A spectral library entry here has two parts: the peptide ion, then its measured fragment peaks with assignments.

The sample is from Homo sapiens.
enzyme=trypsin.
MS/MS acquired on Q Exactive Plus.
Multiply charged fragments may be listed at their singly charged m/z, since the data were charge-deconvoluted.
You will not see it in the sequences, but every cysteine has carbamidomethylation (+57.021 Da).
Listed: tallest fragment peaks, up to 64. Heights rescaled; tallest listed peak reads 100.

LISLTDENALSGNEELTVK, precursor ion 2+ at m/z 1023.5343
103.791 5
129.102 10 y1-H2O+
147.113 28 y1+
158.678 32
187.107 39
199.179 39 a2+
201.123 10 internal IS
216.329 10
217.060 5
227.174 17 b2+
229.100 13
296.195 35 b3-H2O+
304.527 5
314.206 28 b3+
323.121 5
347.227 27 y3+
381.284 5
397.242 6
409.281 11 b4-H2O+
409.570 9
534.977 10
543.241 6
634.692 16
731.305 7
750.880 8
786.004 7
826.396 6
827.394 8
889.452 50 y8+
940.457 6 b9-NH3+
958.481 16 y9-H2O+
959.471 10 y9-NH3+
976.495 100 y9+
977.485 31
996.143 7
1015.019 6 prec-NH3++
1089.576 59 y10+
1090.562 31
1160.601 43 y11+
1182.574 7
1274.633 63 y12+
1403.680 13 y13+
1518.682 52
1619.736 40 y15+
1630.771 8
1819.857 9 y17+
1820.902 8
2046.977 91
Confidence: very high, 99%